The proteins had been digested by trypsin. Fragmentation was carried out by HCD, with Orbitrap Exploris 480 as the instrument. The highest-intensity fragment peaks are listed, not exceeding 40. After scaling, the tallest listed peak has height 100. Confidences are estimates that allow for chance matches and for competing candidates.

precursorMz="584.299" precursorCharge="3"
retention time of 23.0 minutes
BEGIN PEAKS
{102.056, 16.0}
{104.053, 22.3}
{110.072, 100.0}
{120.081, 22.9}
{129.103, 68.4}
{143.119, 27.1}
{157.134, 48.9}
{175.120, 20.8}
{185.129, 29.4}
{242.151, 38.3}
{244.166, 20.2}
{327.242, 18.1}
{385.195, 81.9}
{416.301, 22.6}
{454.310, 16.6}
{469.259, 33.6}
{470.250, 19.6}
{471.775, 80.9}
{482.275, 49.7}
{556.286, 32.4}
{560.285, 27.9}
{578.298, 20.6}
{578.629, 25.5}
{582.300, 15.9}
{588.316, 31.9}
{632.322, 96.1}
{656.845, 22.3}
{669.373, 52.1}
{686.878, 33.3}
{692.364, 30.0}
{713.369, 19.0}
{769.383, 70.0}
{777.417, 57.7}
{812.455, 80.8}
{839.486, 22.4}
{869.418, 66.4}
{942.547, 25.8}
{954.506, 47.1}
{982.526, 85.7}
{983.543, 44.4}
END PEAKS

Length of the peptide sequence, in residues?
Peptide length = 15 residues.

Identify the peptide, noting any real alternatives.
* AARPGETEGIHYFFR, very strong

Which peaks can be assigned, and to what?
  175.120 y1+
  469.259 y3+
  632.322 y4+
  769.383 y5+
  385.195 y5++
  470.250 y7++
  582.300 b6+
  869.418 b9+
  560.285 b11++
  578.298 p-H2O+++
  102.056 immonium E
  110.072 immonium H
  120.081 immonium F
  578.629 p-H2O+++ iso1

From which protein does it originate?
Guanylate kinase (gmk, A0A8S0VYA9), residues 54 to 68.

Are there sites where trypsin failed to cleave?
There are none.

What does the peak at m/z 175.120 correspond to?
m/z 175.120, ion y1+, the last residue (R), charge 1+.